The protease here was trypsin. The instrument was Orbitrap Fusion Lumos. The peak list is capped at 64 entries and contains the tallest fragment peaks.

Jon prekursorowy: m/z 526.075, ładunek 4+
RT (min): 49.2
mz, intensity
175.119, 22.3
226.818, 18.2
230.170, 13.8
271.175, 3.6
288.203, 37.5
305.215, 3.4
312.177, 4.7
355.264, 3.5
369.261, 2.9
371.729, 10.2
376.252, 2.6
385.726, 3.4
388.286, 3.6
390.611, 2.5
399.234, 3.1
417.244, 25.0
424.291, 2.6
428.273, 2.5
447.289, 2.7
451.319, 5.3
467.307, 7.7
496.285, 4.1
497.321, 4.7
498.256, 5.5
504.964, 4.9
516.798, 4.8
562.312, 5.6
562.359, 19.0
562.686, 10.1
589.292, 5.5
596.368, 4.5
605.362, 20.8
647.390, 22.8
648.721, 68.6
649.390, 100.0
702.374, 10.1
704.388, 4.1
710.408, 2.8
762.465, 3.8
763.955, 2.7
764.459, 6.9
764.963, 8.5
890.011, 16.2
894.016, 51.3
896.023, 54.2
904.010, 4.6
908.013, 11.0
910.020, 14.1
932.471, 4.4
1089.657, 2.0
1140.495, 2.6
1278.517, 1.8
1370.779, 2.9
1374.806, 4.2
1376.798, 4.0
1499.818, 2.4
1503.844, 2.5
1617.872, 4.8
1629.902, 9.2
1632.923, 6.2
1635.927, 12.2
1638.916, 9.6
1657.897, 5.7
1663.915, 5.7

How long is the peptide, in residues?
The peptide has 10 residues.

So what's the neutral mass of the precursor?
Computed: 2100.271 Da. Method: (m/z − 1.00728) × 4.

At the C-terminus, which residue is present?
That is arginine (R).

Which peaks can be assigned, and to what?
175.12  y1
288.20  y2
417.24  y3
589.29  y5
702.37  y6
932.47  y8
369.26  b1^2
390.61  b2^3
424.29  b3^3
467.31  b4^3
605.36  b8^3
271.18  y2-NH3
399.23  y3-H2O
305.22  tag ion

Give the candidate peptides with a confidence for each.
[TMTpro]-K[TMTpro]K[TMTpro]TELGDELR
Reliability: 99%